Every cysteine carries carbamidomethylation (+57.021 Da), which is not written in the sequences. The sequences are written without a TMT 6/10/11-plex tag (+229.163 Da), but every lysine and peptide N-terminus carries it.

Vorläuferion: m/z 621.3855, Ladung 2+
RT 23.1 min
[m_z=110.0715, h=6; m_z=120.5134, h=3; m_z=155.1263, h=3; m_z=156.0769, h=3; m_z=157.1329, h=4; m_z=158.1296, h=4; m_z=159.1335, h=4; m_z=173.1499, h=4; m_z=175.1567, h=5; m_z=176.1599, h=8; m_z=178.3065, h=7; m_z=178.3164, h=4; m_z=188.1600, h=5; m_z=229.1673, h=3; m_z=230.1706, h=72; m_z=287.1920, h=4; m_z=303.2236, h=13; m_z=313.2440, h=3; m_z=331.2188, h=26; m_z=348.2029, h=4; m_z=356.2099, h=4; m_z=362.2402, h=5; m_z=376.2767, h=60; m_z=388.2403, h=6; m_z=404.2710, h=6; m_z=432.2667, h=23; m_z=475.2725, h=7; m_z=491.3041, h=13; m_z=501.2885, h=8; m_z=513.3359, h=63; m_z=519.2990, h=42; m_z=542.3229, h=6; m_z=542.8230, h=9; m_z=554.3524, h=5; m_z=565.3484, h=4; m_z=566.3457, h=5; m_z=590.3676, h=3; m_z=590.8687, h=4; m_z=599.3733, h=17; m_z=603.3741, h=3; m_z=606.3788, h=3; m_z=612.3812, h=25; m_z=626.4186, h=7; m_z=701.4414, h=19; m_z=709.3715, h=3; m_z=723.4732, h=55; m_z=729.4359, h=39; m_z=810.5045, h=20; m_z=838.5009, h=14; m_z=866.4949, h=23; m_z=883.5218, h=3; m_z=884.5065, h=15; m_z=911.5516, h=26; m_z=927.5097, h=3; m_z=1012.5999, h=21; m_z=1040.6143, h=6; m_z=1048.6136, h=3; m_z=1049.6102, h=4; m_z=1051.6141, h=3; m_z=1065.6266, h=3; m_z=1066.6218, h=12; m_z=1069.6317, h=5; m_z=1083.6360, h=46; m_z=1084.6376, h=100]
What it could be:
#1 TTSPIHK | almost certain
Modified residues: only the fixed ones | Elemental formula: C50[13C]8H98N12[15N]2O15 | Calculated mass: 1240.7545 Da | Error: +1.6 ppm | Matched intensity: 61% | Backbone bonds with an ion: 6 of 6 | Protein: ATP synthase subunit beta, chloroplastic (atpB, P19366) | Organism: Arabidopsis thaliana | Observed mass: 1240.756 Da
Assigned peaks: 110.0715 = imm(H), 230.1706 = intact tag, 303.2236 = a1, 331.2188 = b1, 348.2029 = int. PIH, 362.2402 = y4^2+, 376.2767 = y1, 404.2710 = a2, 432.2667 = b2, 491.3041 = a3, 501.2885 = b3-H2O, 513.3359 = y2, 519.2990 = b3, 612.3812 = parent-H2O^2+, 626.4186 = y3, 701.4414 = a5, 723.4732 = y4, 729.4359 = b5, 810.5045 = y5, 838.5009 = a6, 866.4949 = b6, 911.5516 = y6

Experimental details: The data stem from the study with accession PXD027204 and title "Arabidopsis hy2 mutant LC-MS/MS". Sample origin: Arabidopsis thaliana. Recorded for this sample: strain: Col-4; material: seedlings; genotype: wild type; medium: half-strength Murashige and Skoog, 1% sucrose, agar; fraction: 5. Proteolysis was carried out with trypsin. Spectra were acquired by HCD fragmentation; the instrument was Orbitrap Fusion Lumos.